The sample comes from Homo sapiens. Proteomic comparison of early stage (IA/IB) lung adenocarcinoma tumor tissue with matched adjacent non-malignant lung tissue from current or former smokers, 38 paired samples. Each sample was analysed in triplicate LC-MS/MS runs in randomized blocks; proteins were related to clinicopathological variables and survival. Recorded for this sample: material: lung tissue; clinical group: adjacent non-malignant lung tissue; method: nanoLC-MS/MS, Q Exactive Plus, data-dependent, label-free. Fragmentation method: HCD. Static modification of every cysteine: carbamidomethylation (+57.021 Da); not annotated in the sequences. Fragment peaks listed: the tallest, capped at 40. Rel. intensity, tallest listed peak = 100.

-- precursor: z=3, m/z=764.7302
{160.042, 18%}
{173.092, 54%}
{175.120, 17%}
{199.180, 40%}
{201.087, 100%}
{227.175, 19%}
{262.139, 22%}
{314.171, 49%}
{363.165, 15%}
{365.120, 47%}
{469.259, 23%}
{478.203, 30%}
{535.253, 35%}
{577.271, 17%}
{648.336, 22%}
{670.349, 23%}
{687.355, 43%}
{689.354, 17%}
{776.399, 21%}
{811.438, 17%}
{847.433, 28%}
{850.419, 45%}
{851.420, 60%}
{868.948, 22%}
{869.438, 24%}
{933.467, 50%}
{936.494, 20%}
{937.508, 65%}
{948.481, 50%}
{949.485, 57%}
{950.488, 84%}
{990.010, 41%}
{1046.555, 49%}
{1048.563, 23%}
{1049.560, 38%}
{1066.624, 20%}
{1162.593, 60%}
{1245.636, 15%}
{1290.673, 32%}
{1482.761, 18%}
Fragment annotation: a2 at 173.092, LL-CO internal at 199.180, b2 at 201.087, LL internal at 227.175, y2 at 262.139, b3 at 314.171, y4 at 535.253, y5 at 648.336, y6 at 776.399, y14++ at 811.438, y7 at 847.433, y15++ at 868.948, y16++ at 933.467, y8 at 948.481, y8 isotope at 949.485, b17-H2O++ at 950.488, y17++ at 990.010, y18++ at 1046.555, b11 at 1245.636, y11 at 1290.673
Candidate: AELLEDAFLKN[+0.9840]VTAQICIDK - confident
Modifications: deamidation on N11
Intensity explained: 56%
From protein: Collagen alpha-1(VI) chain (COL6A1, P12109)
Organism: Homo sapiens